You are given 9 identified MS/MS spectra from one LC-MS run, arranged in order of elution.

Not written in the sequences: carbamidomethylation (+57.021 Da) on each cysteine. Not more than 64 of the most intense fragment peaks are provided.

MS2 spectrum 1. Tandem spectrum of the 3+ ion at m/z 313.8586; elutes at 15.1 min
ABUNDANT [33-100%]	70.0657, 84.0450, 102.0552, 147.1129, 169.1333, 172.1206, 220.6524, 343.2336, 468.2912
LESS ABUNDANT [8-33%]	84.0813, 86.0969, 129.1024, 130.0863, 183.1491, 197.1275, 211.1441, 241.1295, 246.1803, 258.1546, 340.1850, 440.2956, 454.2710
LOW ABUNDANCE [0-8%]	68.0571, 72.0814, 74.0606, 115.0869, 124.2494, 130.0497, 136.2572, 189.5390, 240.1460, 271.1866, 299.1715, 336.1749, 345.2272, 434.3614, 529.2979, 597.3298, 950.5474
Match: TRPLEPVK (0.99)
Protein match: Malic enzyme (PSYICH_LOCUS2611, A0A9P0CCI7)
Ion assignments: 70.0657 imm. P, 72.0814 imm. V, 74.0606 y1++, 84.0450 imm. E-H2O, 84.0813 imm. K-NH3, 86.0969 imm. L/I, 102.0552 imm. E, 129.1024 y1-H2O, 130.0863 y1-NH3, 147.1129 y1, 169.1333 int PV-CO, 172.1206 y3++, 183.1491 int PL-CO, 197.1275 int PV, 211.1441 int PL, 240.1460 b2-H2O, 241.1295 b2-NH3, 246.1803 y2, 258.1546 b2, 299.1715 b5++, 340.1850 int PLE, 343.2336 y3, 440.2956 a4, 454.2710 y4-H2O, 468.2912 b4, 597.3298 b5

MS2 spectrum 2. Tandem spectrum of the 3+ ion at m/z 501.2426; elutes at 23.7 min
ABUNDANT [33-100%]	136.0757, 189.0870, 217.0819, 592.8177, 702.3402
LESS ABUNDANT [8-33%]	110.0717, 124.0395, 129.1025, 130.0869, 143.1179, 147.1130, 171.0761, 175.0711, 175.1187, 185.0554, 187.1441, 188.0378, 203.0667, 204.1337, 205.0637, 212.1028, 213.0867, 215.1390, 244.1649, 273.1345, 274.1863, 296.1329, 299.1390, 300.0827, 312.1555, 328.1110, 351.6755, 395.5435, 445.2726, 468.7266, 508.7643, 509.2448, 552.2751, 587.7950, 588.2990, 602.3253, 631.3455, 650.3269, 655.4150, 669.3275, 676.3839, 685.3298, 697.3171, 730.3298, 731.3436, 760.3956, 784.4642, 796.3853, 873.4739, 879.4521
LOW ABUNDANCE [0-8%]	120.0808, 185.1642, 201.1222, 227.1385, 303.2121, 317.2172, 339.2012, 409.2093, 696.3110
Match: DSDPDVIENVDRK (0.99)
Protein match: Thioredoxin domain-containing protein (PSYICH_LOCUS13822, A0A9P0DBS1)
Ion assignments: 129.1025 y1-H2O, 130.0869 y1-NH3, 147.1130 y1, 175.0711 a2, 185.0554 b2-H2O, 203.0667 b2, 300.0827 b3-H2O, 303.2121 y2, 395.5435 y10+++, 592.8177 y10++, 631.3455 y5, 650.3269 y11++, 685.3298 y12-NH3++, 760.3956 y6, 873.4739 y7

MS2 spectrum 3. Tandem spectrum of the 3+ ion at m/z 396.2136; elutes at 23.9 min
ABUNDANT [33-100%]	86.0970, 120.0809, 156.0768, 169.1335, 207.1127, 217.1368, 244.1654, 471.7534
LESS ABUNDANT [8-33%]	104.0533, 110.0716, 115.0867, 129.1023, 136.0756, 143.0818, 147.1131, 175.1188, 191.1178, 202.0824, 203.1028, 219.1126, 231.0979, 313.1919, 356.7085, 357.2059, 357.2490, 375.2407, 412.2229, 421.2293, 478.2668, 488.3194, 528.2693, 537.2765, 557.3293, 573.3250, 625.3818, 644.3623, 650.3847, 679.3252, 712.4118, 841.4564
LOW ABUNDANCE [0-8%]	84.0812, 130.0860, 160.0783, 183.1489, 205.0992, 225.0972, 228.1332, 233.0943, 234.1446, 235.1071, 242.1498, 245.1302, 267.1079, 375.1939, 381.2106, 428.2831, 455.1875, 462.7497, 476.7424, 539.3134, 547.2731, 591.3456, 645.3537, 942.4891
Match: LMTESHISLR (0.99)
Protein match: Galactokinase (PSYICH_LOCUS10399, A0A9P0GC15)
Ion assignments: 86.0970 imm. L/I, 104.0533 imm. M, 110.0716 imm. H, 175.1188 y1, 217.1368 a2, 245.1302 b2, 313.1919 y5++, 356.7085 y6++, 375.2407 y3, 412.2229 y7-H2O++, 421.2293 y7++, 455.1875 int TESH, 462.7497 y8-H2O++, 471.7534 y8++, 488.3194 y4, 528.2693 y9-H2O++, 537.2765 y9++, 625.3818 y5, 712.4118 y6, 841.4564 y7, 942.4891 y8

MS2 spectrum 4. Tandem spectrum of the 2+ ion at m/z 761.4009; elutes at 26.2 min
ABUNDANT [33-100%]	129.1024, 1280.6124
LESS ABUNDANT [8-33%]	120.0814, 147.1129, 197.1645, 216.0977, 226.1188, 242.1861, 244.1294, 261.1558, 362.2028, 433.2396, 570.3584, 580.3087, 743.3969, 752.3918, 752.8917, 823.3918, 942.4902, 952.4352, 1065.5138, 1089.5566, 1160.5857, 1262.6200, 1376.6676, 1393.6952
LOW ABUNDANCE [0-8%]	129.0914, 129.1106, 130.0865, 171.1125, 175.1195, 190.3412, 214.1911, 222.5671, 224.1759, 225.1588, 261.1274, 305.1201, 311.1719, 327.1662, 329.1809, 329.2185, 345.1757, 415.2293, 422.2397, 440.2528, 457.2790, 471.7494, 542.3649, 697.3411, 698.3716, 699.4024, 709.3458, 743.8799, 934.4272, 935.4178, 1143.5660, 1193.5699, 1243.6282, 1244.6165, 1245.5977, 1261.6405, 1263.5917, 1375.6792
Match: KLSQIENEFATNK (0.99)
Protein match: Tropomyosin (PSYICH_LOCUS13360, A0A9P0GJV2)
Ion assignments: 120.0814 imm. F, 129.1024 y1-H2O, 130.0865 y1-NH3, 147.1129 y1, 214.1911 a2, 216.0977 int SQ, 224.1759 b2-H2O, 225.1588 b2-NH3, 242.1861 b2, 244.1294 y2-NH3, 261.1558 y2, 311.1719 int LSQ-H2O, 329.1809 int LSQ, 329.2185 b3, 345.1757 y3-NH3, 362.2028 y3, 415.2293 y4-H2O, 433.2396 y4, 440.2528 b4-NH3, 457.2790 b4, 471.7494 b8++, 542.3649 a5, 570.3584 b5, 580.3087 y5, 697.3411 y12++, 699.4024 b6, 709.3458 y6, 752.3918 prec-H2O++, 752.8917 prec-NH3++, 823.3918 y7, 934.4272 y8-H2O, 935.4178 y8-NH3, 942.4902 b8, 952.4352 y8, 1065.5138 y9, 1089.5566 b9, 1143.5660 b10-NH3, 1160.5857 b10, 1193.5699 y10, 1243.6282 b11-H2O, 1244.6165 b11-NH3, 1261.6405 b11, 1263.5917 y11-NH3, 1280.6124 y11, 1375.6792 b12, 1376.6676 y12-NH3, 1393.6952 y12

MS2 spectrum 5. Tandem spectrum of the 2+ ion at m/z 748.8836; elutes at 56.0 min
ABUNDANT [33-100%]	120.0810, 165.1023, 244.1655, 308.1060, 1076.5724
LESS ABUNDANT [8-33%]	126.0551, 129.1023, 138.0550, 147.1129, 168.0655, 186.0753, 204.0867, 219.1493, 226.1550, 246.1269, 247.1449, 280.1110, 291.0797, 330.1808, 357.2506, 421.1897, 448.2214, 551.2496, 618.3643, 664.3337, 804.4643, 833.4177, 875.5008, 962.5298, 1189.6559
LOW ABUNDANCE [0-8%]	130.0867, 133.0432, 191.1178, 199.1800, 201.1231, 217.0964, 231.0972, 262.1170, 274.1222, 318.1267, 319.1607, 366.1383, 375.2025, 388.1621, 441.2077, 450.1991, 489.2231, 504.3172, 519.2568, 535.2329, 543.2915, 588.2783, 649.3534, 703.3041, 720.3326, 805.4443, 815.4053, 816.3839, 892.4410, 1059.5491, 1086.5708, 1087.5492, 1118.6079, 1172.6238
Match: FCINSASVNFIPK (0.99)
Protein match: Peptide-methionine (R)-S-oxide reductase (PSYICH_LOCUS863, A0A9P0CBJ6)
Ion assignments: 120.0810 imm. F, 129.1023 y1-H2O, 130.0867 y1-NH3, 133.0432 imm. C(cam), 147.1129 y1, 226.1550 y2-H2O, 244.1655 y2, 246.1269 int CI-CO, 262.1170 int NF, 274.1222 int CI, 280.1110 a2, 308.1060 b2, 357.2506 y3, 375.2025 int NFI, 388.1621 int CIN, 421.1897 b3, 448.2214 int SVNF, 504.3172 y4, 535.2329 b4, 618.3643 y5, 804.4643 y7, 875.5008 y8, 962.5298 y9, 1059.5491 y10-NH3, 1076.5724 y10, 1172.6238 y11-NH3, 1189.6559 y11

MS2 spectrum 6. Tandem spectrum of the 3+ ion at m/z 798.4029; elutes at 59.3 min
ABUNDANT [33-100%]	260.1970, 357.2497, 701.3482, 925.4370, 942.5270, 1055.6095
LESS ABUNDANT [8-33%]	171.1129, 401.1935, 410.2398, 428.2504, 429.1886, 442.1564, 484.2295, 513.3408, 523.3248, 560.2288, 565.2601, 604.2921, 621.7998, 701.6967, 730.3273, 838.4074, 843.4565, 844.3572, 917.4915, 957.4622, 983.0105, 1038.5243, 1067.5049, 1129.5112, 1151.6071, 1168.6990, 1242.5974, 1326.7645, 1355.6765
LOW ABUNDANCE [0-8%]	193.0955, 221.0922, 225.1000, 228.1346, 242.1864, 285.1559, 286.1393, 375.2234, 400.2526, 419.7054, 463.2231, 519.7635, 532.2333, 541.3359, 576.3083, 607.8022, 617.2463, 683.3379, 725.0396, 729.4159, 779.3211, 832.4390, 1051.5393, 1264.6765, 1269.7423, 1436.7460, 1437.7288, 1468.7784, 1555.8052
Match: GYAHMGLNLGDLLISHPGGDDLK (0.99)
Protein match: Obscurin (PSYICH_LOCUS8494, A0A9P0GFX6)
Ion assignments: 193.0955 a2, 221.0922 b2, 225.1000 int SH, 228.1346 int LN, 242.1864 y2-H2O, 260.1970 y2, 285.1559 int GLN, 286.1393 int LGD, 375.2234 y3, 401.1935 a4, 419.7054 y8++, 429.1886 b4, 442.1564 int PGGDD, 463.2231 y9++, 519.7635 y10++, 532.2333 a5, 560.2288 b5, 565.2601 b11++, 576.3083 y11++, 604.2921 y6, 617.2463 b6, 621.7998 b12++, 683.3379 y7-H2O, 701.3482 y7, 725.0396 y21+++, 730.3273 b7, 832.4390 y16++, 838.4074 y8, 917.4915 y18++, 925.4370 y9, 957.4622 b9, 983.0105 y19++, 1038.5243 y10, 1051.5393 y20++, 1067.5049 b21++, 1129.5112 b11, 1151.6071 y11, 1242.5974 b12, 1264.6765 y12, 1355.6765 b13, 1436.7460 y14, 1468.7784 b14, 1555.8052 b15
Probably co-isolated: GIVGTIIVNSEGVPIK (2+), giving 171.1129 b2, 357.2497 y3, 428.2504 b5, 513.3408 y5, 541.3359 b6, 729.4159 y7, 843.4565 y8, 942.5270 y9, 1055.6095 y10, 1168.6990 y11, 1269.7423 y12, 1326.7645 y13

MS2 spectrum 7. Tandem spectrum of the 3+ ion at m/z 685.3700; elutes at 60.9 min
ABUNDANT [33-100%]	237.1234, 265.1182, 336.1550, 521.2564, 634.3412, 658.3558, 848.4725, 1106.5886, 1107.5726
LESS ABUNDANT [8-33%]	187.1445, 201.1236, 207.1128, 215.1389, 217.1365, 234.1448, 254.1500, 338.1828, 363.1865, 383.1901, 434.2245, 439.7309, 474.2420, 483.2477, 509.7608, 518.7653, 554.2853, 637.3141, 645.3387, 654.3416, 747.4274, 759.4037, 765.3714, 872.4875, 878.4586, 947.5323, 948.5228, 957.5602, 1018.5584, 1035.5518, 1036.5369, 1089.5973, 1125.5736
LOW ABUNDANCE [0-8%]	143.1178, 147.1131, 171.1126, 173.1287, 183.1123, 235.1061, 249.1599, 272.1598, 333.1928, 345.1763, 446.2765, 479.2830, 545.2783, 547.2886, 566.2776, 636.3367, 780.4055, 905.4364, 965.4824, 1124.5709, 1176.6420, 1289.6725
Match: TVHPMAQLSAAVTILSAESK (0.99)
Ion assignments: 143.1178 int AV-CO, 147.1131 y1, 171.1126 int AV, 173.1287 a2, 183.1123 b2-H2O, 187.1445 int TI-CO, 201.1236 b2, 215.1389 int TI, 234.1448 y2, 254.1500 int LSA-H2O, 272.1598 int LSA, 338.1828 b3, 345.1763 y3-H2O, 363.1865 y3, 383.1901 b7++, 434.2245 y4, 439.7309 b8++, 474.2420 b9-H2O++, 483.2477 b9++, 509.7608 b10-H2O++, 518.7653 b10++, 521.2564 y5, 545.2783 b11-H2O++, 554.2853 b11++, 566.2776 b5, 634.3412 y6, 637.3141 b6, 645.3387 b13-H2O++, 654.3416 b13++, 747.4274 y7, 765.3714 b7, 848.4725 y8, 878.4586 b8, 947.5323 y9, 965.4824 b9, 1036.5369 b10, 1107.5726 b11, 1176.6420 y12, 1289.6725 b13-H2O
Probably co-isolated: TYAYLTPDLWK (2+), giving 265.1182 b2, 333.1928 y2, 336.1550 b3, 446.2765 y3, 658.3558 y5, 759.4037 y6, 872.4875 y7, 1035.5518 y8, 1106.5886 y9

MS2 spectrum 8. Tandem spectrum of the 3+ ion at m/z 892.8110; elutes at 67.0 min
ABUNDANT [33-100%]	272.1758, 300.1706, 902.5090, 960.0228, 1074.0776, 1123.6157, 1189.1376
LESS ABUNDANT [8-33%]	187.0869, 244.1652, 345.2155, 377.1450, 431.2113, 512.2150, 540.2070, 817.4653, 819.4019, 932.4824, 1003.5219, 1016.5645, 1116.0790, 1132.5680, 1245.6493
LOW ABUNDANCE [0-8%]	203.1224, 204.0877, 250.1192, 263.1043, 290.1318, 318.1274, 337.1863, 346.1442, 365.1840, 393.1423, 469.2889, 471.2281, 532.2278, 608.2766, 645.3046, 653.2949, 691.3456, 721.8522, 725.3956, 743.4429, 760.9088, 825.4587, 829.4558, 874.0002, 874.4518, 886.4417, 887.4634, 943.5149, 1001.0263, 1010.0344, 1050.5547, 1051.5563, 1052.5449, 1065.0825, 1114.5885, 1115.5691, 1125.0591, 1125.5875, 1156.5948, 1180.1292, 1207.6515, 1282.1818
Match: IWMVDIDGLLALERPEGGLEGHKK (0.99)
Protein match: Malic enzyme (PSYICH_LOCUS2611, A0A9P0CCI7)
Ion assignments: 272.1758 a2, 290.1318 int WM-CO, 300.1706 b2, 318.1274 int WM, 346.1442 int MVD, 431.2113 b3, 469.2889 y4, 645.3046 b5, 725.3956 y13++, 760.9088 y14++, 817.4653 y15++, 825.4587 y8, 874.0002 y16++, 902.5090 y17++, 960.0228 y18++, 1016.5645 y19++, 1051.5563 y10, 1065.0825 y20-H2O++, 1074.0776 y20++, 1123.6157 y21++, 1156.5948 b10, 1180.1292 y22-H2O++, 1189.1376 y22++, 1207.6515 y11, 1282.1818 y23++

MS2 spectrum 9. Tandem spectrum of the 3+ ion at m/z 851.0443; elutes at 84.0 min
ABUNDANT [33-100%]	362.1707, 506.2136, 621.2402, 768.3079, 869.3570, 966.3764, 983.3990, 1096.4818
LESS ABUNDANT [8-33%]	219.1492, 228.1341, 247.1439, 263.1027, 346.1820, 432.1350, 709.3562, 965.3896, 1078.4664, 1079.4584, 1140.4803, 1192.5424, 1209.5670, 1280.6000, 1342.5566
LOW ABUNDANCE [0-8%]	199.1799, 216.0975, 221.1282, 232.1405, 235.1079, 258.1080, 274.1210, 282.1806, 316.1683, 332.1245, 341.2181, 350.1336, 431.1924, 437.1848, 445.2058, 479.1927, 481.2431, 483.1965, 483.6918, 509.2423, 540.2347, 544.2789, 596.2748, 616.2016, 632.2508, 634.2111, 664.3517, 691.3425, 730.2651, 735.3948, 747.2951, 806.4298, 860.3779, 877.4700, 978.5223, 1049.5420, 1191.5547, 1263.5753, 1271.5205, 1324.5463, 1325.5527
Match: VFDFSLSNDDMALLNTFDCNGR (0.99)
Protein match: NADP-dependent oxidoreductase domain-containing protein (PSYICH_LOCUS6027, A0A9P0CJZ4)
Ion assignments: 216.0975 int NT, 219.1492 a2, 228.1341 int LN, 232.1405 y2, 235.1079 int FS, 247.1439 b2, 263.1027 int FD, 316.1683 int MAL, 332.1245 int DFS-H2O, 341.2181 int LLN, 346.1820 y3, 350.1336 int DFS, 362.1707 b3, 431.1924 int DMAL, 432.1350 int SNDD, 481.2431 a4, 483.1965 y8-H2O++, 483.6918 y8-NH3++, 506.2136 y4, 509.2423 b4, 540.2347 y9-NH3++, 596.2748 b5, 621.2402 y5, 691.3425 b6-H2O, 709.3562 b6, 768.3079 y6, 869.3570 y7, 965.3896 y8-H2O, 966.3764 y8-NH3, 983.3990 y8, 1078.4664 y9-H2O, 1079.4584 y9-NH3, 1096.4818 y9, 1140.4803 b10, 1191.5547 y10-H2O, 1192.5424 y10-NH3, 1209.5670 y10, 1263.5753 y11-NH3, 1271.5205 b11, 1280.6000 y11, 1324.5463 b12-H2O, 1325.5527 b12-H2O isotope, 1342.5566 b12
Probably co-isolated: LCYVALDFEQEMATAAASTSLEK (3+), giving 274.1210 b2, 437.1848 b3, 664.3517 y6, 806.4298 y8, 1049.5420 y11

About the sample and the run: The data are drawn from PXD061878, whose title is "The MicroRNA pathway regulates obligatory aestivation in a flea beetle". The sample under study is from Psylliodes chrysocephalus. Recorded for this sample: material: whole body, adult females (pool of 4). Proteins were cut into peptides with trypsin. MS instrument: Q Exactive | fragmentation: HCD.